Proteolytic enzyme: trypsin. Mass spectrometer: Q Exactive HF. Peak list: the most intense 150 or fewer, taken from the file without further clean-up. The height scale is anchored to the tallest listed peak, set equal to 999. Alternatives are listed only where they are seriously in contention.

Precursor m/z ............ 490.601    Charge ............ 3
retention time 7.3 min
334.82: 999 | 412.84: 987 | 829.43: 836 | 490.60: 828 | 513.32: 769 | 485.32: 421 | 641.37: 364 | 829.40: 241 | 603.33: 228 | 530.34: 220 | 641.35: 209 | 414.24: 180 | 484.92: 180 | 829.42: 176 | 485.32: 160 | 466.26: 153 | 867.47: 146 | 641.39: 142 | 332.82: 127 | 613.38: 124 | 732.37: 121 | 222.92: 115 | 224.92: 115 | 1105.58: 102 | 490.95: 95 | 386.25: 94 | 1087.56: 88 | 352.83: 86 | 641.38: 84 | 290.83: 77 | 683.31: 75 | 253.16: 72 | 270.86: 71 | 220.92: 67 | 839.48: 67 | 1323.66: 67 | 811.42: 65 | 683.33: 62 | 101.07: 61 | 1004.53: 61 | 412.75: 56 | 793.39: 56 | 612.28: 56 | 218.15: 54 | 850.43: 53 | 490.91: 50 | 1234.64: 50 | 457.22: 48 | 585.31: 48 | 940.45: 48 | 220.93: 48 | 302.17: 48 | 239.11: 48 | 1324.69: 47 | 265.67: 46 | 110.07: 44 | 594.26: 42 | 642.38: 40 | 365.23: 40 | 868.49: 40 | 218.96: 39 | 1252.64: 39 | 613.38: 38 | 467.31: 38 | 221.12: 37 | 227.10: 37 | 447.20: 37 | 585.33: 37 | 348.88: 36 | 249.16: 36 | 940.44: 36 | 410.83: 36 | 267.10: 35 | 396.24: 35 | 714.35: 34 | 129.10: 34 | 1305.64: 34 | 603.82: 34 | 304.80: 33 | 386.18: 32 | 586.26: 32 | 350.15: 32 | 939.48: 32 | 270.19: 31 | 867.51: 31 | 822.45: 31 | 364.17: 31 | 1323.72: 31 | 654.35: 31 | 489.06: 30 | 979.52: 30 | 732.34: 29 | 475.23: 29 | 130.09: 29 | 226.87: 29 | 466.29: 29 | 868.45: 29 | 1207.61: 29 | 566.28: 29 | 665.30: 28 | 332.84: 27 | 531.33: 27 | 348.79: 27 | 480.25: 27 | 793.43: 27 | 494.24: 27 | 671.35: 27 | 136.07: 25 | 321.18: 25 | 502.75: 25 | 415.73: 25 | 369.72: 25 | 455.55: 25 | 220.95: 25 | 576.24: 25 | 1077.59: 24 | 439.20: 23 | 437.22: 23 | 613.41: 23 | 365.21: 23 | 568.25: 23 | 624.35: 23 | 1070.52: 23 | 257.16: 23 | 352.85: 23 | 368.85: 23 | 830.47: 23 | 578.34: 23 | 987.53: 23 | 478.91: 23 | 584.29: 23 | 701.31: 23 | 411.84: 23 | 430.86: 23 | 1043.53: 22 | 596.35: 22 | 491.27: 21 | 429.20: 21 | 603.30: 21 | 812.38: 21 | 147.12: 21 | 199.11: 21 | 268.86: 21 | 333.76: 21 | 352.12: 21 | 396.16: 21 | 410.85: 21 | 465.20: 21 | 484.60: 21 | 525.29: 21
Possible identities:
* LRGSVQPEHTFAK - 0.99
Modified residues: none
Elemental formula: C65H104N20O19
Calculated monoisotopic mass: 1468.7787 Da
Share of listed intensity explained: 42%
Bonds covered: 10 of 12
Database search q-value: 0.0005
Residues whose order the peaks leave open: L1-R2, G3-S4
Fragment matches: p+++ at 490.60, b(5) at 513.32, a(5) at 485.32, b(6) at 641.37, y(5) at 603.33, b(4) at 414.24, p-NH3+++ at 484.92, y(7) at 829.42, y(4) at 466.26, b(8) at 867.47, a(6) at 613.38, y(6) at 732.37, b(10) at 1105.58, a(4) at 386.25, b(10)-H2O at 1087.56, int PEHTFA at 683.31, b(2)-NH3 at 253.16, b(12) at 1323.66, y(7)-H2O at 811.42, Q immonium at 101.07, b(9) at 1004.53, int PEHTF at 612.28, y(2) at 218.15, b(8)-NH3 at 850.43, b(11)-H2O at 1234.64, int HTFA at 457.22, y(5)-H2O at 585.31, y(8)-NH3 at 940.45, y(5)++ at 302.17, H immonium at 110.07, b(6) 13C at 642.38, y(3) at 365.23, b(11) at 1252.64, b(4)-H2O at 396.24, y(6)-H2O at 714.35, int HTF at 386.18, y(8)-H2O at 939.48, b(2) at 270.19, y(1)-NH3 at 130.09, b(7)++ at 369.72, b(6)-NH3 at 624.35, b(5)++ at 257.16, y(7)-NH3 at 812.38, b(4)-NH3++ at 199.11, p-H2O+++ at 484.60